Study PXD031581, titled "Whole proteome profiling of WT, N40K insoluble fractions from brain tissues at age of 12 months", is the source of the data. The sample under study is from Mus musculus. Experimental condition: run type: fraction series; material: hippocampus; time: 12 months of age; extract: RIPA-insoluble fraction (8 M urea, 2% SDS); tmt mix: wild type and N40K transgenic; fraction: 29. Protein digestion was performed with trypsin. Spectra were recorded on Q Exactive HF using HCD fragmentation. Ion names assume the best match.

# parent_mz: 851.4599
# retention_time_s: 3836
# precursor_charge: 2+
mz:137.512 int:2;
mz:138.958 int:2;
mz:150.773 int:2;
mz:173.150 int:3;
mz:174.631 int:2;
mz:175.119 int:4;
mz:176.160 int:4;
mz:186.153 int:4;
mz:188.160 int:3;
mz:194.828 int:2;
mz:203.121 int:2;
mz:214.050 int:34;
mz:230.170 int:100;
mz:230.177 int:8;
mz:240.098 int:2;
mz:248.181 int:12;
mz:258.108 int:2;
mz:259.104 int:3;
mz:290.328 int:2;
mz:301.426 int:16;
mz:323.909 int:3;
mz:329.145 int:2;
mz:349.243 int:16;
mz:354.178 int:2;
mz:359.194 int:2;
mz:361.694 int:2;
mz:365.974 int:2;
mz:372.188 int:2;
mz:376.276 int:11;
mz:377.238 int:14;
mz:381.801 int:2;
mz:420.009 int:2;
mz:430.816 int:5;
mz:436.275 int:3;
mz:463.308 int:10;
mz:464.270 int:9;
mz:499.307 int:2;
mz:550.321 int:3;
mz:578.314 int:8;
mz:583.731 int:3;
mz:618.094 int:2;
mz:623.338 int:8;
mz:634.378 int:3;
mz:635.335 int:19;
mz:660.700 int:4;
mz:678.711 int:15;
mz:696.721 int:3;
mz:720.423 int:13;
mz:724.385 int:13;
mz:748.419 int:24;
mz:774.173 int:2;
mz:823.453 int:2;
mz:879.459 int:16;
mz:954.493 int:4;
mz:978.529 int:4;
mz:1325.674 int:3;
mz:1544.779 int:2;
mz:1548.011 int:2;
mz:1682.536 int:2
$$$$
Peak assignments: 376.276 [y1 +K[TMT6plex]]; 463.308 [y2 +S]; 623.338 [y3 +C[Carbamidomethyl]]; 724.385 [y4 +T]; 823.453 [y5 +V]; 954.493 [y6 +M]; 1325.674 [y10]; 377.238 [b1 +[TMT6plex]-F]; 464.270 [b2 +S]; 578.314 [b3 +N]; 635.335 [b4 +G]; 748.419 [b5 +L]; 879.459 [b6 +M]; 978.529 [b7 +V]; 349.243 [a1]; 436.275 [a2]; 550.321 [a3]; 720.423 [a5]; 259.104 [int SNG]; 372.188 [int SNGL]; 230.170 [tag ion]
Shortlist:
1. [TMT6plex]-FSNGLMVTC[Carbamidomethyl]SK[TMT6plex] [confident, 99%]
Elemental formula: C68[13C]8H126N16[15N]2O21S2
Mass error: +3.3 ppm
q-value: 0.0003
Protein: F-box/WD repeat-containing protein 11 (Fbxw11, Q5SRY7)
Precursor neutral mass: 1700.905 Da
Residues whose order the peaks leave open: none